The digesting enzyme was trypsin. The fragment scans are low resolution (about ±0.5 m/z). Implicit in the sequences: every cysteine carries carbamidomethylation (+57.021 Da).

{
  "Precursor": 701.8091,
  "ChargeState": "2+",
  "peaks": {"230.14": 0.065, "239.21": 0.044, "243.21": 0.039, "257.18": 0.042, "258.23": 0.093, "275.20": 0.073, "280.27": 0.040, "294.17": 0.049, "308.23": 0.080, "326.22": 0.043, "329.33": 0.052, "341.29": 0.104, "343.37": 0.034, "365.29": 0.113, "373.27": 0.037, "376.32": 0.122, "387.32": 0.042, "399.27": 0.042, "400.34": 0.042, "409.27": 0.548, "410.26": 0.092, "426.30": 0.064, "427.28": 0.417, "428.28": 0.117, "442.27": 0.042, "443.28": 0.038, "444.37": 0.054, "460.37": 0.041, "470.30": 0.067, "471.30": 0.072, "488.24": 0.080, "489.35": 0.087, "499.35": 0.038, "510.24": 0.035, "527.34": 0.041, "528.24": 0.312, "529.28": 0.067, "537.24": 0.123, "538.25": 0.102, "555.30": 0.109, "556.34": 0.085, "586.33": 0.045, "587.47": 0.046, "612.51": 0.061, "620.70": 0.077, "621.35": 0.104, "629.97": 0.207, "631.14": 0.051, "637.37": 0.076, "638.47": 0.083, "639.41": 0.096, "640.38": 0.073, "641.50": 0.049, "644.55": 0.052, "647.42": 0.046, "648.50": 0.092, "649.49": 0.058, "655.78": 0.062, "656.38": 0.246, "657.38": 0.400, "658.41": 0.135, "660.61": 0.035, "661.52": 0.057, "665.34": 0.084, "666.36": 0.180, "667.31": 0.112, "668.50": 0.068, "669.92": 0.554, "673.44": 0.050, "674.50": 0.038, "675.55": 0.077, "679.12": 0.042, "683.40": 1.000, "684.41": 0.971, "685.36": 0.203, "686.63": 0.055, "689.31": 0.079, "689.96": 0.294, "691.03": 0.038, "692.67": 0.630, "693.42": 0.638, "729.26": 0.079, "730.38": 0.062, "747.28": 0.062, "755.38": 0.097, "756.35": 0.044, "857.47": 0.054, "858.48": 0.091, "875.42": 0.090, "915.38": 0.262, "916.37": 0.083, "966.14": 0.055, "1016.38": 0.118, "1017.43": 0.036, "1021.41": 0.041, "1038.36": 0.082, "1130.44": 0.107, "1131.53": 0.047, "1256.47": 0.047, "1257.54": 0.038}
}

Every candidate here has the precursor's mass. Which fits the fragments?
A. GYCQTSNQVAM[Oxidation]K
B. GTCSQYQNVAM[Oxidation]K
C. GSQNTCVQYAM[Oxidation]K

Selected: C, GSQNTCVQYAM[Oxidation]K.

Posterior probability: 0.99
Interpreted peaks:
294.17: y2
365.29: y3
387.32: b4
470.30: b5-H2O
471.30: b5-NH3
488.24: b5
510.24: y4-H2O
528.24: y4
529.28: y4 13C
629.97: y10^2+
639.41: y5-NH3
656.38: y5
692.67: parent-H2O^2+
729.26: b7-H2O
747.28: b7
755.38: y6
756.35: y6 13C
857.47: b8-H2O
875.42: b8
915.38: y7
916.37: y7 13C
1016.38: y8
1017.43: y8 13C
1021.41: b9-NH3
1038.36: b9
1130.44: y9
1131.53: y9 13C
1256.47: b11
1257.54: b11 13C